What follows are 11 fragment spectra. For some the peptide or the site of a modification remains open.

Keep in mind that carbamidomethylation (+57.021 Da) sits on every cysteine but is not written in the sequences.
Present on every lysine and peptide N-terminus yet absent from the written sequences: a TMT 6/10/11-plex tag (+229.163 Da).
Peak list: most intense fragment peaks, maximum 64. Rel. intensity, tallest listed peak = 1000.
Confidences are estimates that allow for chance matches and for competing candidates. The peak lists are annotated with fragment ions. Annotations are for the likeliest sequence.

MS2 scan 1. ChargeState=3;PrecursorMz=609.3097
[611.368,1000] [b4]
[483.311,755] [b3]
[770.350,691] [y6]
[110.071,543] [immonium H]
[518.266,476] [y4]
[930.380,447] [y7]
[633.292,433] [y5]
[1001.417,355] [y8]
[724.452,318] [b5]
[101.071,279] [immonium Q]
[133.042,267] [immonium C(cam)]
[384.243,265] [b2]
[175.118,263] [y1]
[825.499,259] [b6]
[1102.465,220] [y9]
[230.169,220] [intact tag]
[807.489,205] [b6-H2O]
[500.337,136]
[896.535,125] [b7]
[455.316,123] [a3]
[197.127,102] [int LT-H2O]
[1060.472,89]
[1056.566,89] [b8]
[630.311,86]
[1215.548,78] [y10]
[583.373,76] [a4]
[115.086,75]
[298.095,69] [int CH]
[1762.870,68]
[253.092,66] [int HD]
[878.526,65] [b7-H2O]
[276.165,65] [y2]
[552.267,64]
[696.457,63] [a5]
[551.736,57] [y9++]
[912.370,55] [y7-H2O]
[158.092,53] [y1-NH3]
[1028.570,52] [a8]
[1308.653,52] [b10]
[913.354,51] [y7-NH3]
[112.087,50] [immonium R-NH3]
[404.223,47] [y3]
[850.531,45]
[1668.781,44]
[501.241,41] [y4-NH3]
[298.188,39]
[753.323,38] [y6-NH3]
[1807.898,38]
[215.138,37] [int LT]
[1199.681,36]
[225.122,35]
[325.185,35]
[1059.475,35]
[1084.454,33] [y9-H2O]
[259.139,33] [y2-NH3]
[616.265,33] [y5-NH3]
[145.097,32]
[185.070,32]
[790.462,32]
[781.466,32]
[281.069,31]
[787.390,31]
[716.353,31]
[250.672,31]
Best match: PGVQLTACHDNQTR
Probability: 0.99
From protein: Lethal giant larvae homologue 2 domain-containing protein (NEMVEDRAFT_v1g85009, A7RKR7)

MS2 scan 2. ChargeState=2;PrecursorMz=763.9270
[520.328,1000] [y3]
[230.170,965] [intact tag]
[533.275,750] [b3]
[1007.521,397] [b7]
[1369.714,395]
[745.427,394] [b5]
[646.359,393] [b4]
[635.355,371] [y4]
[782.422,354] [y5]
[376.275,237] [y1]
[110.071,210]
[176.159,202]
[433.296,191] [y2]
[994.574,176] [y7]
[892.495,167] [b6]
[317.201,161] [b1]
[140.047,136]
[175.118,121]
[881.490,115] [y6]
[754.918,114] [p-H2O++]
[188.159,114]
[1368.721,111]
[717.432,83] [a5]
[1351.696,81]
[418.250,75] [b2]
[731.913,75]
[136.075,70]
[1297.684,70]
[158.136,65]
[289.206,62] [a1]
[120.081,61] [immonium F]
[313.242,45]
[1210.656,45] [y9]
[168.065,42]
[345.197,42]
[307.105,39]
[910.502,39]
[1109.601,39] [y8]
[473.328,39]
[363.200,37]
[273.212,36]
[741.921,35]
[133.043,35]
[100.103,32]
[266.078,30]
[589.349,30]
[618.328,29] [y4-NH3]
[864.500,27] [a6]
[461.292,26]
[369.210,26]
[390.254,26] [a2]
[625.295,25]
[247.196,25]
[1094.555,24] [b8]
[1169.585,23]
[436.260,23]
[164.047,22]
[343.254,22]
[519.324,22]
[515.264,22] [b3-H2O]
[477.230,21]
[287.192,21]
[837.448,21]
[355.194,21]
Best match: STDLVFN(deam)SGK
Probability: 0.99
From protein: Ig-like domain-containing protein (NEMVEDRAFT_v1g134128, A7SVH6)

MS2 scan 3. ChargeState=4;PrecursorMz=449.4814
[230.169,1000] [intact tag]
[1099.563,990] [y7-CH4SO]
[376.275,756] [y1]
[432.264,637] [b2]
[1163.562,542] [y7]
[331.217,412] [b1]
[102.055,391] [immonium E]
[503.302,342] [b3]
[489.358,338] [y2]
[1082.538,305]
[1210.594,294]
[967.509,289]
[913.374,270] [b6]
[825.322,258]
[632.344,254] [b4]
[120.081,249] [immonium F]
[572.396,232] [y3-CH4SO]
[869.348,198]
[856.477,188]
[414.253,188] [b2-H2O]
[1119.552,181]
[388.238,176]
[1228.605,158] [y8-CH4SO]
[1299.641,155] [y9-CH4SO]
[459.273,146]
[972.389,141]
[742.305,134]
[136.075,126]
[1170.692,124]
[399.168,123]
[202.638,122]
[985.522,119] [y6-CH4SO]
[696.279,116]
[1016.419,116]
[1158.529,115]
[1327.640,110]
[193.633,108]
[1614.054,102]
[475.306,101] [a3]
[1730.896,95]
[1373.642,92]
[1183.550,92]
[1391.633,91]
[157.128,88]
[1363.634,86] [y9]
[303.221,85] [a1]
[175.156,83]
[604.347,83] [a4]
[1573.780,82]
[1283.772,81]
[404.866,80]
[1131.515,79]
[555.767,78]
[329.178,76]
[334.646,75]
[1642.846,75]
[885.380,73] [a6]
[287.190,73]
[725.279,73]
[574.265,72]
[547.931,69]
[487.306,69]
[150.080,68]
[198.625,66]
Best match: TTAENEFVM(ox)LK with a calcium ion in place of two protons (+37.947 Da) (unlocalised)
Probability: 0.90
From protein: Keratin, type II cytoskeletal 5 (KRT5, P13647)

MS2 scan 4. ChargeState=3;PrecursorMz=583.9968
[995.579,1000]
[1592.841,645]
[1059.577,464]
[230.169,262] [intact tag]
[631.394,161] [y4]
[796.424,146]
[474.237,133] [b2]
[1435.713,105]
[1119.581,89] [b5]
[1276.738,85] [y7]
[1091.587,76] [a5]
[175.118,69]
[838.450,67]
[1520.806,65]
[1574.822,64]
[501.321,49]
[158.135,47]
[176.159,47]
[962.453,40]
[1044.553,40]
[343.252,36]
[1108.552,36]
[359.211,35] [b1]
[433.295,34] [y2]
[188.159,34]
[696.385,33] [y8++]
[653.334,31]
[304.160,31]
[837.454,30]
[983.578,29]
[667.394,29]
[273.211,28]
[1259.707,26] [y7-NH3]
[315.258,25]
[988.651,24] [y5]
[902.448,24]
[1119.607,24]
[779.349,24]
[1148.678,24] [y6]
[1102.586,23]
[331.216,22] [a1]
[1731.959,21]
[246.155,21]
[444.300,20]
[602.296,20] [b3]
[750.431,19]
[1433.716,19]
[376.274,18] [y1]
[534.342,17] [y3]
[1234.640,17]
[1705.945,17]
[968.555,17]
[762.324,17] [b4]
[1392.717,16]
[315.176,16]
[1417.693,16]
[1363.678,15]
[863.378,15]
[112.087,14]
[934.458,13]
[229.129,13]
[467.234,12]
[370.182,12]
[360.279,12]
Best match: EDQCKPTGK
Probability: 0.75

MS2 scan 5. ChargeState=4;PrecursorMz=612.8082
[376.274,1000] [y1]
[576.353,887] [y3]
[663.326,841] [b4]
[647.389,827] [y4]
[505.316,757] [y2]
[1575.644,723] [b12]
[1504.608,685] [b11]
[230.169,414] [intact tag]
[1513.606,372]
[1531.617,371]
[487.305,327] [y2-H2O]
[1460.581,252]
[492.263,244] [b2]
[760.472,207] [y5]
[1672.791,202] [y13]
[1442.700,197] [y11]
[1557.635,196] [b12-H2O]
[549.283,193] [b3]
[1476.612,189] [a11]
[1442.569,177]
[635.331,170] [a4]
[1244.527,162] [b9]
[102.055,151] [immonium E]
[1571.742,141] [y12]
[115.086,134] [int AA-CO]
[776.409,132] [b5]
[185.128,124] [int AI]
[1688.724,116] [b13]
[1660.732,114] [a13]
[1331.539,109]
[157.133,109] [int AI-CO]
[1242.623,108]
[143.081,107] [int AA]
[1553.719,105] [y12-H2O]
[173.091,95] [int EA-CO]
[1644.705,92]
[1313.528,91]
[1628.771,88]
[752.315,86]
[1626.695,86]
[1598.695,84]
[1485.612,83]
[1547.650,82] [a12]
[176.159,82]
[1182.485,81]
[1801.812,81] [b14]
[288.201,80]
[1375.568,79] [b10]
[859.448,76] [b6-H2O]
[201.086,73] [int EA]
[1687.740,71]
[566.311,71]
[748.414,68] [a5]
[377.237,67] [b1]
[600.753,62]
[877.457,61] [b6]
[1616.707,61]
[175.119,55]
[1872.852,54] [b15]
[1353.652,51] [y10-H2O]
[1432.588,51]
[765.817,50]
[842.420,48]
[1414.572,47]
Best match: FDGNITEAEMEAILAAEK and a potassium ion in place of a proton (+37.956 Da), position not fixed by the fragments
Probability: 0.90
From protein: Integrin alpha-2 domain-containing protein (NEMVEDRAFT_v1g238305, A7RHH6)

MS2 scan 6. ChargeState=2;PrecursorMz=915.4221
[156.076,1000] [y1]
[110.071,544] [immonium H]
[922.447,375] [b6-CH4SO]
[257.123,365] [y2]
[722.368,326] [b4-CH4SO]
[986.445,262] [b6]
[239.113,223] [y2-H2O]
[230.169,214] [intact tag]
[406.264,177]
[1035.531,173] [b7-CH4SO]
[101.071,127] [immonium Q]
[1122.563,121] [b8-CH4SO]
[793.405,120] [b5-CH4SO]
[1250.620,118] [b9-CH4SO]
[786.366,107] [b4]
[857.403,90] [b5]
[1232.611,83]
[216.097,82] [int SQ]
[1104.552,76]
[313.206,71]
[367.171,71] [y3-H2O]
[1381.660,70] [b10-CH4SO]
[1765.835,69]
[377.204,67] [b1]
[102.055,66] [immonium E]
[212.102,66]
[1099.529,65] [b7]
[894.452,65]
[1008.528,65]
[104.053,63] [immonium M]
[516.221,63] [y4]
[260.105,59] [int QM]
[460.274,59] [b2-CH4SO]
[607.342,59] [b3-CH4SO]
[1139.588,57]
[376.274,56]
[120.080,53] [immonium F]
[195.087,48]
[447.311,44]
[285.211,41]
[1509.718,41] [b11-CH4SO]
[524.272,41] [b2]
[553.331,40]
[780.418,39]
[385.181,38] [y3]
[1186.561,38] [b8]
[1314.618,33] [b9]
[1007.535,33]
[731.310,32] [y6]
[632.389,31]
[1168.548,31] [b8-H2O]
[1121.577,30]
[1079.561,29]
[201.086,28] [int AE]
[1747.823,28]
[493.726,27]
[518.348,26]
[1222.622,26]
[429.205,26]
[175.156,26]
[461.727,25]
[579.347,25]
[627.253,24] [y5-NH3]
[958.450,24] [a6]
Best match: M(ox)FFDAELSQMQTH
Probability: 0.99
From protein: Keratin, type II cytoskeletal 5 (KRT5, P13647)

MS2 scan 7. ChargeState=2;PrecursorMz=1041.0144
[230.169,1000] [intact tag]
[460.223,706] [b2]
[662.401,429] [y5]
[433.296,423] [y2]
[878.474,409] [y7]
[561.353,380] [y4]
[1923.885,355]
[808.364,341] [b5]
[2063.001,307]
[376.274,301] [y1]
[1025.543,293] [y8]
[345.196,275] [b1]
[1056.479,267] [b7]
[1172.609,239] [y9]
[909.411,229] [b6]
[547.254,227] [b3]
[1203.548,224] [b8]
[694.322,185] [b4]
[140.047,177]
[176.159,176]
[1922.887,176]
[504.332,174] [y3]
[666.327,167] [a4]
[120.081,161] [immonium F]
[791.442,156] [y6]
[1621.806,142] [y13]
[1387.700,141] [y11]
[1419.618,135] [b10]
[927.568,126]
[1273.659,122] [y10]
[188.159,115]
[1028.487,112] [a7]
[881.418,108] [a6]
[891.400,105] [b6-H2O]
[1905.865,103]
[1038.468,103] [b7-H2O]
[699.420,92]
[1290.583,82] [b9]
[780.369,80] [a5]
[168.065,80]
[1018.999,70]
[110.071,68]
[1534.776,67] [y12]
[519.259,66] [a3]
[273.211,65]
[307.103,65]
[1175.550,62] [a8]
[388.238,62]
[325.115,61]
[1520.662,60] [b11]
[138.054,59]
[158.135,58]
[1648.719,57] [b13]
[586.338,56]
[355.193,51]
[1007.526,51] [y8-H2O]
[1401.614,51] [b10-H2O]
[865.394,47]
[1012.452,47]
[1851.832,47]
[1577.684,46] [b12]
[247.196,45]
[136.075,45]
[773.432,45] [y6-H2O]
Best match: DDSFNTFFSETGAGK
Probability: 0.99

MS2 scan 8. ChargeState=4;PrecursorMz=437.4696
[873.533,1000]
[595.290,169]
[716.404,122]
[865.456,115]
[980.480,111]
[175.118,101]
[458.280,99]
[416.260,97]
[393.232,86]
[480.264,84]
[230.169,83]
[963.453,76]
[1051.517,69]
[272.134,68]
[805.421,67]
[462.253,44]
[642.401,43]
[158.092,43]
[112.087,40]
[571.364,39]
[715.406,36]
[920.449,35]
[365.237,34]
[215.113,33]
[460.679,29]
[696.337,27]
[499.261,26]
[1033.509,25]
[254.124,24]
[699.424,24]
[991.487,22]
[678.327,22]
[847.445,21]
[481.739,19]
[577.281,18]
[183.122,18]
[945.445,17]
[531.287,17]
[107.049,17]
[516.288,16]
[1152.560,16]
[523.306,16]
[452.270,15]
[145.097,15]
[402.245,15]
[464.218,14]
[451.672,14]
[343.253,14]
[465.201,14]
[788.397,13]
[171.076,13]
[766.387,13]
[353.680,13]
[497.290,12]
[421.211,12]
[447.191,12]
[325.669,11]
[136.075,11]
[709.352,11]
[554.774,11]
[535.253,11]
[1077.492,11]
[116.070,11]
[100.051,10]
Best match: no reliable match

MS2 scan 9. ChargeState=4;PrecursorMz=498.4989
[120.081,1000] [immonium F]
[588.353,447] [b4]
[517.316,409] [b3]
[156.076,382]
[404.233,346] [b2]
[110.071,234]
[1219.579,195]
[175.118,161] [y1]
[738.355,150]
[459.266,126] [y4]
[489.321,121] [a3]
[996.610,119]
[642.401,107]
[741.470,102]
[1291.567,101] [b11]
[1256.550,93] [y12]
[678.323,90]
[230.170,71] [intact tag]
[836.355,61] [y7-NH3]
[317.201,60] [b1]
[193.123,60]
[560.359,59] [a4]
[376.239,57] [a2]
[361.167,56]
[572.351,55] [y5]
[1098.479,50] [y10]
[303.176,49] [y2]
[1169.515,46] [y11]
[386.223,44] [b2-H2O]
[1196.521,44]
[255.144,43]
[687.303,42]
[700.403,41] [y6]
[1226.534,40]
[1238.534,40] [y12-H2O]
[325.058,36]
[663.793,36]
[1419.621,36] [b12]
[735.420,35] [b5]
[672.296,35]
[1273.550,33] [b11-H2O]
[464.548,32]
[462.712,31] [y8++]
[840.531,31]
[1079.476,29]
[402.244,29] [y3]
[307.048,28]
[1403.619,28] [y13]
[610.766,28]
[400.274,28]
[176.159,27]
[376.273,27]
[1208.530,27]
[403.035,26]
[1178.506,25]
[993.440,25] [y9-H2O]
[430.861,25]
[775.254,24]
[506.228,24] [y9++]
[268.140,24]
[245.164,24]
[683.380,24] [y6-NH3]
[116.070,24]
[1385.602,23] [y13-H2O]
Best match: SSLAFSASSADQLGVQR, carrying a calcium ion in place of two protons (+37.947 Da) at an undetermined site
Probability: 0.90
From protein: Uncharacterized protein (NEMVEDRAFT_v1g207976, A7S7G8)

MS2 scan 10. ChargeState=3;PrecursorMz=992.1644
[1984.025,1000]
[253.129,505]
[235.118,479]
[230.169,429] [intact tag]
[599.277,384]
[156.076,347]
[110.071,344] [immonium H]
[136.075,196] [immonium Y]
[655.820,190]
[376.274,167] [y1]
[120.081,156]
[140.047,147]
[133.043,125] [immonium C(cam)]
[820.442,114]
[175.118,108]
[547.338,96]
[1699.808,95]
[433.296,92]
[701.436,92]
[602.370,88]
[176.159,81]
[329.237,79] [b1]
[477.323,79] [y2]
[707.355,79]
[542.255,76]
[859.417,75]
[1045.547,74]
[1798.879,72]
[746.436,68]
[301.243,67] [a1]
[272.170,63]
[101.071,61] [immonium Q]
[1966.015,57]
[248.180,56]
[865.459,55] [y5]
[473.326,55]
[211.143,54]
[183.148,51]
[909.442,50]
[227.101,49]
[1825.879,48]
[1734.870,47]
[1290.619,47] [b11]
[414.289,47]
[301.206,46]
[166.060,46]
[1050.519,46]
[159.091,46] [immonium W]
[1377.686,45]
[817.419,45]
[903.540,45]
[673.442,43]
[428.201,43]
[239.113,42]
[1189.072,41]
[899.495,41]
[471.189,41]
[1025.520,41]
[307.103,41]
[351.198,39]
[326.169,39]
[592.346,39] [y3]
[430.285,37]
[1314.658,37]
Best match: VGHDNAGPSPEWYLEQVCIDTK at M+1
Probability: 0.55

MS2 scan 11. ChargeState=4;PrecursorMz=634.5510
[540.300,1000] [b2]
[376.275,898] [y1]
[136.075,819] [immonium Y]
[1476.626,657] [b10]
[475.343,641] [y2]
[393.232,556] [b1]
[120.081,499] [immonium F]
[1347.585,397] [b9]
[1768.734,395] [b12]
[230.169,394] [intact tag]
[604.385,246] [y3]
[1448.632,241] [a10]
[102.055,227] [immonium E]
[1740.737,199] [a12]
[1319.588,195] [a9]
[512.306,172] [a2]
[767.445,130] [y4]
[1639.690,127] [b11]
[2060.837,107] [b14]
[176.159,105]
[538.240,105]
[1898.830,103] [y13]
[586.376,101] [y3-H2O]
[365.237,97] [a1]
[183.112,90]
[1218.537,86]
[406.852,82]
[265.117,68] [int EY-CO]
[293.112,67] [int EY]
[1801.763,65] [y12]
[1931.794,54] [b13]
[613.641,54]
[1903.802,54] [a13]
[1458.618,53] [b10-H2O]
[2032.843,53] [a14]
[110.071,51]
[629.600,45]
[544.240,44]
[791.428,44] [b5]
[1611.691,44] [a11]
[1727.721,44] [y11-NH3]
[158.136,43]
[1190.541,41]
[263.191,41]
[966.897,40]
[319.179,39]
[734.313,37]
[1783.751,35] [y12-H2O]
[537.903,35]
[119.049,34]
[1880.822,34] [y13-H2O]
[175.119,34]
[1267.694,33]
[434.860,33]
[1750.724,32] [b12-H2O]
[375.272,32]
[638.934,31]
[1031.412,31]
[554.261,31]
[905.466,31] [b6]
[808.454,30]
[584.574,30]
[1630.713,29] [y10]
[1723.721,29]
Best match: YFPPGNFQEEYEYEVK, carrying a calcium ion in place of two protons (+37.947 Da) at an undetermined site
Probability: 0.90
From protein: SCP domain-containing protein (NEMVEDRAFT_v1g207412, A7S660)

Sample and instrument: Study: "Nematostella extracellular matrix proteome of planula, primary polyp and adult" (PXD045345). In terms of species, the sample is from Nematostella vectensis. The digesting enzyme was trypsin. Acquisition was done on Q Exactive.